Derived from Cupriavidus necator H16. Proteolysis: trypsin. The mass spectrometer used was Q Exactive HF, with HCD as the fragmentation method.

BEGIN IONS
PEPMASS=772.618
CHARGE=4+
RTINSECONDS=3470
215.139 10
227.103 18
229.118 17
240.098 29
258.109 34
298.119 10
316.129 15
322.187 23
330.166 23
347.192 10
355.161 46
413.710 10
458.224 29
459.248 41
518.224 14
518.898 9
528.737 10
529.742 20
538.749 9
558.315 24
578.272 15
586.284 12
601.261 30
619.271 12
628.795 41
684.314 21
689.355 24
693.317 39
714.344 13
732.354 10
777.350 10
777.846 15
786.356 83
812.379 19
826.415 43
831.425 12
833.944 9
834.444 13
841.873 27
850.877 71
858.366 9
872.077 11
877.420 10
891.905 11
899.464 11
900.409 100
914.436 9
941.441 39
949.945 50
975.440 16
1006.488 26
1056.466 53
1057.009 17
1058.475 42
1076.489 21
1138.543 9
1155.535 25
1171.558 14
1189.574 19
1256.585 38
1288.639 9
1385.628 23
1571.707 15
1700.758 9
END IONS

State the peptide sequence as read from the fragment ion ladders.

Precursor m/z 772.618 at 4+ works out to 3086.443 Da neutral mass.

From a start of water plus a proton (19.018), the y ions read from the C-terminal end:
y2 322.187: +303.169 = a gap consistent with F + R
y3 459.248: +137.061 = H
y4 558.315: +99.067 = V
y5 689.355: +131.040 = M
y6 826.415: +137.060 = H
y7 941.441: +115.026 = D
y8 1056.466: +115.025 = D
y9 1155.535: +99.069 = V
y10 1256.585: +101.050 = T
y11 1385.628: +129.043 = E
y12 1571.707: +186.079 = W
y13 1700.758: +129.051 = E
Beyond the last y ion, up to the whole peptide (MH+): 1386.69 = a gap (residues unknown)

b ions: N-terminus first, starting mass one proton (1.007):
b ion 330.166: +329.159 = a gap (residues unknown)
b ion 458.224: +128.058 = Q
b ion 684.314: +226.090 = a gap consistent with E + P
b ion 812.379: +128.065 = Q
b ion 975.440: +163.061 = Y
b ion 1076.489: +101.049 = T
b ion 1189.574: +113.085 = L/I
b ion 1288.639: +99.065 = V

Joining the ladders at b 1288.639 and y 1700.758: 99.06 = V

Together the steps give [329.159]Q[226.090]QYTLVVEWETVDDHMVH[303.169], with each open stretch written as its mass. Leu and Ile weigh the same, so both are written L.

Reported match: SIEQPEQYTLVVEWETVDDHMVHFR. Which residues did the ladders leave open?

329.159 Da is SIE, whose residues add up to 329.159.
226.090 Da is PE, whose residues add up to 226.095.
303.169 Da is FR, whose residues add up to 303.170.
Its calculated mass is 3086.444 Da, and the precursor gives 3086.443.

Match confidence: firm
Matched peaks: 322.19 y2 +FR, 459.25 y3 +H, 558.32 y4 +V, 689.36 y5 +M, 826.42 y6 +H, 413.71 y6^2+, 941.44 y7 +D, 1056.47 y8 +D, 528.74 y8^2+, 1155.54 y9 +V, 578.27 y9^2+, 1256.59 y10 +T, 628.80 y10^2+, 1385.63 y11 +E, 693.32 y11^2+, 1571.71 y12 +W, 786.36 y12^2+, 1700.76 y13 +E, 850.88 y13^2+, 900.41 y14^2+ +V, 949.95 y15^2+ +V, 1006.49 y16^2+ +L, 1057.01 y17^2+ +T, 1138.54 y18^2+ +Y, 877.42 y21^3+ +PEQ, 330.17 b3 +SIE, 458.22 b4 +Q, 684.31 b6 +PE, 812.38 b7 +Q, 975.44 b8 +Y, 1076.49 b9 +T, 1189.57 b10 +L, 1288.64 b11 +V, 777.35 y12-H2O^2+, 777.85 y12-NH3^2+, 841.87 y13-H2O^2+, 891.91 y14-NH3^2+, 1058.48 b9-H2O, 1171.56 b10-H2O, 215.14 internal-TL, 227.10 internal-PE, 229.12 internal-VE, 240.10 internal-EQ-H2O, 258.11 internal-EQ, 298.12 internal-EW-H2O, 316.13 internal-EW, 355.16 internal-EQP, 518.22 internal-PEQY, 619.27 internal-PEQYT, 732.35 internal-PEQYTL